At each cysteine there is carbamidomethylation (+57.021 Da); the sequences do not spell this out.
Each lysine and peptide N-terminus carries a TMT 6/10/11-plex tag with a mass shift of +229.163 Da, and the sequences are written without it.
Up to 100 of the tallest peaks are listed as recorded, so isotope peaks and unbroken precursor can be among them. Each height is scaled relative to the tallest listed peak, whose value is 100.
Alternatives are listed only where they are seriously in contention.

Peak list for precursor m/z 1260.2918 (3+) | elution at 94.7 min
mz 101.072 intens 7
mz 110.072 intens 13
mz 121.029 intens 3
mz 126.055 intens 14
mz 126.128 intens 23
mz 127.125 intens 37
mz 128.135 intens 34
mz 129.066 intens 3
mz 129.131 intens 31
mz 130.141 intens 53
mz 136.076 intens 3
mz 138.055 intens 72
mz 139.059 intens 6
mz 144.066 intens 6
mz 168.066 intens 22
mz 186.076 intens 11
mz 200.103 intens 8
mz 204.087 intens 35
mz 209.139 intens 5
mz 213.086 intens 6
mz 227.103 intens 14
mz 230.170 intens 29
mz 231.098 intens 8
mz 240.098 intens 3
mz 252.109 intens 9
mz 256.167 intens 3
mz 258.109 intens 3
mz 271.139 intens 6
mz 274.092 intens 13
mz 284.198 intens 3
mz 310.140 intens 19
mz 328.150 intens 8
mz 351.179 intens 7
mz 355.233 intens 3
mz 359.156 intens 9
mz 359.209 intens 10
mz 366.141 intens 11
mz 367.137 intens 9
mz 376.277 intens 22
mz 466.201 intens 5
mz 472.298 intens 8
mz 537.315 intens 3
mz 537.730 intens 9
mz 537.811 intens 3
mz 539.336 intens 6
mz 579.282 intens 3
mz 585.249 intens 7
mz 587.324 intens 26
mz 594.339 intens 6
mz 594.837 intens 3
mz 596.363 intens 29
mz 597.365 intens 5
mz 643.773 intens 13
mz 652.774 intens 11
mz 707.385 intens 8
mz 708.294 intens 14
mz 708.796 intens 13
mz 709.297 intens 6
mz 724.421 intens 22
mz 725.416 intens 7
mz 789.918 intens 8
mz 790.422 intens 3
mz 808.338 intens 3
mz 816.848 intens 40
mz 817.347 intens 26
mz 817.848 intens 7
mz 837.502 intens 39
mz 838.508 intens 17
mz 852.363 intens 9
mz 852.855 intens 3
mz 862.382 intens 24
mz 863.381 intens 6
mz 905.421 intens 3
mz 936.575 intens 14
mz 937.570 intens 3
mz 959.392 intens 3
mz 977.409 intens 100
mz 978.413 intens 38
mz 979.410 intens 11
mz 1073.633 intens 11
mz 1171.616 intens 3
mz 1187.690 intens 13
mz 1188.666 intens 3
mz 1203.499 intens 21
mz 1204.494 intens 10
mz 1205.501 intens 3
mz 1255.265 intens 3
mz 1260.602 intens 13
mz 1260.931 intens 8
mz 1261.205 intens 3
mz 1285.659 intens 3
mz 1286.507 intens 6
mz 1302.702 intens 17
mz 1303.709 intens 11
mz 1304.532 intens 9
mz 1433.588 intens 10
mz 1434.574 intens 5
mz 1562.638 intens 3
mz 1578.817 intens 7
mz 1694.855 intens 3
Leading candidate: ELDCDDPETEQAALVAVDYIN[Deamidated]NHVLQGYK, likely or ELDCDDPETEQAALVAVDYINN[Deamidated]HVLQGYK, long shot
The doubt is over which residue is modified.
Protein: Alpha-2-HS-glycoprotein (AHSG, A0ABI7YYG7) | Protein positions: 29-57 | Precursor neutral mass: 3777.854 Da
Fragment ions for the leading candidate:
  376.277 y1
  539.336 y2
  596.363 y3
  724.421 y4
  837.502 y5
  936.575 y6
  1073.633 y7
  537.315 y7 2+
  1187.690 y8
  594.339 y8 2+
  1302.702 y9
  1578.817 y11
  789.918 y11 2+
  359.209 b1
  472.298 b2
  587.324 b3
  862.382 b5
  977.409 b6
  1203.499 b8
  1304.532 b9
  1433.588 b10
  707.385 y4-NH3
  1285.659 y9-NH3
  959.392 b6-H2O
  200.103 int. QA
  213.086 int. DP
  227.103 int. PE
  231.098 int. ET
  240.098 int. EQ-H2O
  252.109 int. NH
  256.167 int. AAL
  258.109 int. EQ
  271.139 int. QAA
  284.198 int. ALV
  310.140 int. PET-H2O
  328.150 int. PET
  351.179 int. NHV
  355.233 int. AALV
  359.156 int. TEQ
  367.137 int. N[Deamidated]NH
  466.201 int. N[Deamidated]NHV
  585.249 int. PETEQ
  101.072 immonium Q
  110.072 immonium H
  136.076 immonium Y
  230.170 intact tag
  126.128 tag reporter
  127.125 tag reporter
  128.135 tag reporter
  129.131 tag reporter
  130.141 tag reporter
  594.837 y8 2+ M+1
  597.365 y3 M+1
  790.422 y11 2+ M+1
  838.508 y5 M+1
  863.381 b5 M+1
  978.413 b6 M+1
  979.410 b6 M+2
  1204.494 b8 M+1
  1205.501 b8 M+2
  1303.709 y9 M+1

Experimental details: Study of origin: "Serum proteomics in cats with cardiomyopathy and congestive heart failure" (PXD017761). The sample was sourced from Felis catus. Recorded for this sample: material: serum. The peptides result from digestion with trypsin. Acquisition was done on Q Exactive.